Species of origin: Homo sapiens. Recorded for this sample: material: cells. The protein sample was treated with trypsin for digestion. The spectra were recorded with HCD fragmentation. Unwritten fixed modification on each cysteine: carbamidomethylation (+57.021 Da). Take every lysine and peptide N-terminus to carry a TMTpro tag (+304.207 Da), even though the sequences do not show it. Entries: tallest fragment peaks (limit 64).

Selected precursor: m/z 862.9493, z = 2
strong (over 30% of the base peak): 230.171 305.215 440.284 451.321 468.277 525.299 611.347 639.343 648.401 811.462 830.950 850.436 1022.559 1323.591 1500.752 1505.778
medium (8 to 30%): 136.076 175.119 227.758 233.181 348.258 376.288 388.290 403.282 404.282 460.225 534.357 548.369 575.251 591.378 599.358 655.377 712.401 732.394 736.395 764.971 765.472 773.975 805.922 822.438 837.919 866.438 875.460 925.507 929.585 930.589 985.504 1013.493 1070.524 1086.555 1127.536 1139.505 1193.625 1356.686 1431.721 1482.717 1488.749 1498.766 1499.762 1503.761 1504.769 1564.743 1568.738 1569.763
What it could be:
1. YGNPNYGGM[Oxidation]K, 0.99
Modified residues: oxidation on M9 | Chemical formula: C64[13C]14H119N15[15N]4O22S | Monoisotopic mass: 1723.8849 Da | Intensity explained: 57% | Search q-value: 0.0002 | Protein match: Nuclear cap-binding protein subunit 3 (NCBP3, Q53F19) | Protein positions: 283-292 | Stretches of unproven order: none
Explained peaks: 136.076 [imm. Y] | 305.215 [intact tag] | 440.284 [a1] | 451.321 [y1] | 468.277 [b1] | 525.299 [b2] | 534.357 [y2-CH4SO] | 591.378 [y3-CH4SO] | 611.347 [a3] | 639.343 [b3] | 648.401 [y4-CH4SO] | 655.377 [y3] | 712.401 [y4] | 736.395 [b4] | 811.462 [y5-CH4SO] | 822.438 [a5] | 830.950 [parent-CH4SO++] | 850.436 [b5] | 875.460 [y5] | 925.507 [y6-CH4SO] | 985.504 [a6] | 1013.493 [b6] | 1022.559 [y7-CH4SO] | 1070.524 [b7] | 1086.555 [y7] | 1127.536 [b8] | 1193.625 [y9-CH4SO]